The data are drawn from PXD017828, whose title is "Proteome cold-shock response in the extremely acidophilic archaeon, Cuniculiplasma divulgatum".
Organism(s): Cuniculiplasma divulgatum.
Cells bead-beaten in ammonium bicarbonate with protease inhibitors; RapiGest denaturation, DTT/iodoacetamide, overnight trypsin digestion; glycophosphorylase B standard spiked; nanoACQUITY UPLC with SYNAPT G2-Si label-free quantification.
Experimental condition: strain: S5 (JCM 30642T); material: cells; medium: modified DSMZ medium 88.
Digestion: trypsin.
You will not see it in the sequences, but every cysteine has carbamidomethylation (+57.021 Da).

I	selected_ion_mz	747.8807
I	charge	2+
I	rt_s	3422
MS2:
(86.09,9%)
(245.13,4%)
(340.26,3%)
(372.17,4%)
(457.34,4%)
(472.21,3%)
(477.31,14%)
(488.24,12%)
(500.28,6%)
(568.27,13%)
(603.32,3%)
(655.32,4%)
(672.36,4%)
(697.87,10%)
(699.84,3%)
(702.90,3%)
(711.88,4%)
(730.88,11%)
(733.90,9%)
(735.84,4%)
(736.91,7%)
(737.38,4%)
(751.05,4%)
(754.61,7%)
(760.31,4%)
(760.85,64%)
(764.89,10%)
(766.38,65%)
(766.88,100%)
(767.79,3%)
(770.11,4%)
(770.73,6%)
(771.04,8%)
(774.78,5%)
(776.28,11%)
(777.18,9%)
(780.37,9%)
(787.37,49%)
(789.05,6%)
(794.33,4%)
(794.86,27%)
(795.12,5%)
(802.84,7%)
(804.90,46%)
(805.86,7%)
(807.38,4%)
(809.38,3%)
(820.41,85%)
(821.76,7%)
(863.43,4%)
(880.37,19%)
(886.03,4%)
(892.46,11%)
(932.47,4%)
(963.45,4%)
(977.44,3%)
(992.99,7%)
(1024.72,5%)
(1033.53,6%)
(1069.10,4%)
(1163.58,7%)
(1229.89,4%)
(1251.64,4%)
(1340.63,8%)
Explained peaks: [(472.21, "b5-H2O"), (488.24, "y4"), (603.32, "b6"), (672.36, "y6"), (892.46, "y8"), (1163.58, "y11")]
First choice: MLSSAIGYAIPTDR
How sure: fairly confident
Modifications: none | Calculated mass: 1493.7548 Da | Explained intensity: 5% | Cleavages seen: 4 of 13 | Source protein: Pyruvoyl-dependent arginine decarboxylase (pdaD, A0A1N5VDA2) | Position in protein: 83-96 | Taxon: Cuniculiplasma divulgatum | Measured neutral mass: 1493.747 Da | Residues the ladder does not order: M1-S3, S4-I6, G7-Y8, A9-I10, P11-R14